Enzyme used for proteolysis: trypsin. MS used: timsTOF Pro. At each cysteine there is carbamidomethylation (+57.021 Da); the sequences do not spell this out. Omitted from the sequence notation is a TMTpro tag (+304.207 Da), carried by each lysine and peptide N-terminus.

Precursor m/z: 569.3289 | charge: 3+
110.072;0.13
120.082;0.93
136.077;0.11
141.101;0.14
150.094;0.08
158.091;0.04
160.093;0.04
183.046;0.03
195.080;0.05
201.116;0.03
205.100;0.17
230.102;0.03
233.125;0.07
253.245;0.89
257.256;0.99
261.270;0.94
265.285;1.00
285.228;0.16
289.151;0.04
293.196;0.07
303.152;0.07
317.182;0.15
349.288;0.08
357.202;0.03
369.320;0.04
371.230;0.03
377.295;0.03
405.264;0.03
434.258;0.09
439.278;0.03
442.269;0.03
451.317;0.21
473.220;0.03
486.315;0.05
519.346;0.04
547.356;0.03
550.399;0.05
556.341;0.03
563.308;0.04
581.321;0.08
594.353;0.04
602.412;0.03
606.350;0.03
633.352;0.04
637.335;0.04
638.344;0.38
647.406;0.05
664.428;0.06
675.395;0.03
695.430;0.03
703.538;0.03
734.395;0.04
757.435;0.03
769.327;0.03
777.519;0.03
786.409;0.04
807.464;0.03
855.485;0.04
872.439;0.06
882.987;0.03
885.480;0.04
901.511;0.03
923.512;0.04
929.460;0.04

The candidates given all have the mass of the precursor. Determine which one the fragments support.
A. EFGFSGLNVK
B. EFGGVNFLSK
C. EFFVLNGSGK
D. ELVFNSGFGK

A; EFGFSGLNVK. Count of matched b and y ions: 9 for A, 4 for B, 3 for C and 2 for D.

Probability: 0.99
Annotated peaks: 120.082 Imm-F, 638.344 b3, 451.317 y1, 434.258 b1, 581.321 b2, 872.439 b5, 664.428 y3, 550.399 y2, 647.406 y3-NH3, 563.308 b2-H2O, 929.460 b6, 777.519 y4